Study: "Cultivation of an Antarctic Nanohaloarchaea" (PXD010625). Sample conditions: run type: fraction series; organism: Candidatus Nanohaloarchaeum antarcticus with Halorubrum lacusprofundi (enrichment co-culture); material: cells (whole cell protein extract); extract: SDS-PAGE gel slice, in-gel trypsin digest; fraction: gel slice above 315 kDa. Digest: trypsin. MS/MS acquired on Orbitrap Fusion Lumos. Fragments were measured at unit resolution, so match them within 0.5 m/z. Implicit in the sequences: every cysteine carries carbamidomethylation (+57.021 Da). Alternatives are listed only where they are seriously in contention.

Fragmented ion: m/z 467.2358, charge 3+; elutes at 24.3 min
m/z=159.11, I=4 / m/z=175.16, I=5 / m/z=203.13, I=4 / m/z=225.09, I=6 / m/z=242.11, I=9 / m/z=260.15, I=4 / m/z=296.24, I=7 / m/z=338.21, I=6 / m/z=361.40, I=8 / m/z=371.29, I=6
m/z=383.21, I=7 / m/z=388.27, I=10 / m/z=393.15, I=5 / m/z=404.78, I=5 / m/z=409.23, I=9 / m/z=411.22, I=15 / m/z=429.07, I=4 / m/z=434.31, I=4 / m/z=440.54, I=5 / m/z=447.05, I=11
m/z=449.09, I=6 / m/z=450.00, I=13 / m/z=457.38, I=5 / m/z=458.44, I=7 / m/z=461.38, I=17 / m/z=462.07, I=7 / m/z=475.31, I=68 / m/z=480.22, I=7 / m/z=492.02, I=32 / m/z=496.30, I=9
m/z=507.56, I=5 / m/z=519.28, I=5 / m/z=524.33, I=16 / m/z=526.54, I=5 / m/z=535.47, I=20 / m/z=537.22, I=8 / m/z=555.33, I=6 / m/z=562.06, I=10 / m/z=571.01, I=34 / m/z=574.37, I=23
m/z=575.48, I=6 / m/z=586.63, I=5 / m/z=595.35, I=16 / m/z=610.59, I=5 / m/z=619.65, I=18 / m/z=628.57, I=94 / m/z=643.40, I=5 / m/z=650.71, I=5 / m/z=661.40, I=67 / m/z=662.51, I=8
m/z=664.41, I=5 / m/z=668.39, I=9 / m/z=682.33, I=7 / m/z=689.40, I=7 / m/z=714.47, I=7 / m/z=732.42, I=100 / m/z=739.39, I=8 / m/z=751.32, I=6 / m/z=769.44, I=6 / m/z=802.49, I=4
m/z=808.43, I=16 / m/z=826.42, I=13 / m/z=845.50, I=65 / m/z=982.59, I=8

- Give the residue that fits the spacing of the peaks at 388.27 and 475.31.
  A difference of 87.04 is observed; it matches serine (S), residue mass 87.03.

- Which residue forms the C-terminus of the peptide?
  R (arginine).

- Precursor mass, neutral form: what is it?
  Computed: 1398.686 Da. Method: (m/z − 1.00728) × 3.

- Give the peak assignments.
  175.16 y1 | 242.11 b3-H2O | 260.15 b3 | 371.29 y3-NH3 | 388.27 y3 | 457.38 y4-H2O | 461.38 prec-H2O+++ | 475.31 y4 | 492.02 y9++ | 535.47 y10++ | 537.22 b6-H2O | 562.06 y11-H2O++ | 571.01 y11++ | 574.37 y5 | 575.48 y5 isotope | 628.57 y12++ | 643.40 y6-H2O | 661.40 y6 | 662.51 y6 isotope | 668.39 b7 | 714.47 y7-H2O | 732.42 y7 | 739.39 b8 | 808.43 b9-H2O | 826.42 b9 | 845.50 y8 | 982.59 y9

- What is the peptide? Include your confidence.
  GSDASHLASVSNVR (prob. 99%)

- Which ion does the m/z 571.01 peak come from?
  The peak at m/z 571.01 is the ion y11++, which here means the last 11 residues (ASHLASVSNVR), charge 2+.

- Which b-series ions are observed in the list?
  b3, b7, b8 and b9.